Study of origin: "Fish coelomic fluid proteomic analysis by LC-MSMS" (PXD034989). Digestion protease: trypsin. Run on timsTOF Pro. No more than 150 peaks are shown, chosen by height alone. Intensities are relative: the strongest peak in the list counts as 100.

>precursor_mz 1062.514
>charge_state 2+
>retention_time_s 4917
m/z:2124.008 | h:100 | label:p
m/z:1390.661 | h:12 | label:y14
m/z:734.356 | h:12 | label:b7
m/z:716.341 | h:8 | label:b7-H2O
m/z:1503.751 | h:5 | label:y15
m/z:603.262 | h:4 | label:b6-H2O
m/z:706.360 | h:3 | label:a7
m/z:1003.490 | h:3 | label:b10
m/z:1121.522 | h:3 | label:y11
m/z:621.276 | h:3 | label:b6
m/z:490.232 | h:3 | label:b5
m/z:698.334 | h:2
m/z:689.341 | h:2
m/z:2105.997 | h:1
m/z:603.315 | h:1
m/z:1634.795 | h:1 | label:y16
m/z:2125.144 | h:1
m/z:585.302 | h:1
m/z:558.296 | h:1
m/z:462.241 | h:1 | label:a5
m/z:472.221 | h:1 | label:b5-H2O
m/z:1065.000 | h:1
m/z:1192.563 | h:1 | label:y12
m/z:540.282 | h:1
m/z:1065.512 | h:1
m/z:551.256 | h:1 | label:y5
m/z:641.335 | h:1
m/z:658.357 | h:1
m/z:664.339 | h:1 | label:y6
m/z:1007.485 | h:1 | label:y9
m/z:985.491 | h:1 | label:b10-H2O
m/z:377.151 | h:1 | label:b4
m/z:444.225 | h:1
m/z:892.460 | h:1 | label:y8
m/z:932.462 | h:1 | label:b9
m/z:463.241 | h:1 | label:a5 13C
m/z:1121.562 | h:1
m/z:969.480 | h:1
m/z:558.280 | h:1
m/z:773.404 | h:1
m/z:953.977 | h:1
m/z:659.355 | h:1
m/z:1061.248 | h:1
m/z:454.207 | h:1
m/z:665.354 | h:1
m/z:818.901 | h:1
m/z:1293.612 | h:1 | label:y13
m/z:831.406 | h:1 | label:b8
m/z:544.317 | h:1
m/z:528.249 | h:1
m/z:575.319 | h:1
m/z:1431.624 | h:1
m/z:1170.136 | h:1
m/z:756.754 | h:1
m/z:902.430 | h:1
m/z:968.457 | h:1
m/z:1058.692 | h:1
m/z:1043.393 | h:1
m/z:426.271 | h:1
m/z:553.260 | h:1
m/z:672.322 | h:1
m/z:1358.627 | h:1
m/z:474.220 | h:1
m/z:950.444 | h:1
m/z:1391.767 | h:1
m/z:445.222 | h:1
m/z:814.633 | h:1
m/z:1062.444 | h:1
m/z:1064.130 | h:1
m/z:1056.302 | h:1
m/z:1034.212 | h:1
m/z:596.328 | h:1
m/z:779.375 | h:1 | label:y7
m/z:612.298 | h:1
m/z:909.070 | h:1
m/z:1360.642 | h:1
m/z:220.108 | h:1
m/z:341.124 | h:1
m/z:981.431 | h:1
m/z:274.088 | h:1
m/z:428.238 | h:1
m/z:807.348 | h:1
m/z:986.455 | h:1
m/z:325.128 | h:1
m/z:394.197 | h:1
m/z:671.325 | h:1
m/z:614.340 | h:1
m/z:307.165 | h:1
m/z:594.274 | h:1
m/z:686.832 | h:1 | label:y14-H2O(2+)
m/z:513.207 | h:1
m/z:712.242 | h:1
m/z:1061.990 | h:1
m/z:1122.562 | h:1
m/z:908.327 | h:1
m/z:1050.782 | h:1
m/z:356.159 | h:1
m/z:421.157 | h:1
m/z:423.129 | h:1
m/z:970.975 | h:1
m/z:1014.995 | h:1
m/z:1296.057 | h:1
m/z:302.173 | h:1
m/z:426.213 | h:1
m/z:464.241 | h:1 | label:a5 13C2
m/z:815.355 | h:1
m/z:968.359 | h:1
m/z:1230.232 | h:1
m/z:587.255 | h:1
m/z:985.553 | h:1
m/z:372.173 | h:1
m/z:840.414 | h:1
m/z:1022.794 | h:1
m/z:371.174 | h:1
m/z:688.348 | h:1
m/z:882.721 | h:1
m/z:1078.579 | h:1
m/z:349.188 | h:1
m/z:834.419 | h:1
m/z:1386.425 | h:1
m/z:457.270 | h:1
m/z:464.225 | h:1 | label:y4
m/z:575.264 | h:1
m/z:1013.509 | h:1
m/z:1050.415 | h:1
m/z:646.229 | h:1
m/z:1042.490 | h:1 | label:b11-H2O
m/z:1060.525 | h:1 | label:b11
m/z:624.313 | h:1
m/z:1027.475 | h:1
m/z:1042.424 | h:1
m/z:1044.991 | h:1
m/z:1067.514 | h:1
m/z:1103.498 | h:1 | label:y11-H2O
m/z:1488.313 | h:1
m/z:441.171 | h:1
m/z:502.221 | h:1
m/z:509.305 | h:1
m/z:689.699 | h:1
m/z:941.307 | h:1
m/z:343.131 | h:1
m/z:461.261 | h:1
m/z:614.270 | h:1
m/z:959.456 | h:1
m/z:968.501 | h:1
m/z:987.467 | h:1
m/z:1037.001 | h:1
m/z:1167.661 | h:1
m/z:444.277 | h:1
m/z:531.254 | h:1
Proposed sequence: MGTSIMLPTAGGDLDISSAMR
Estimated confidence: low, 60%
Close rivals: other (low, 40%)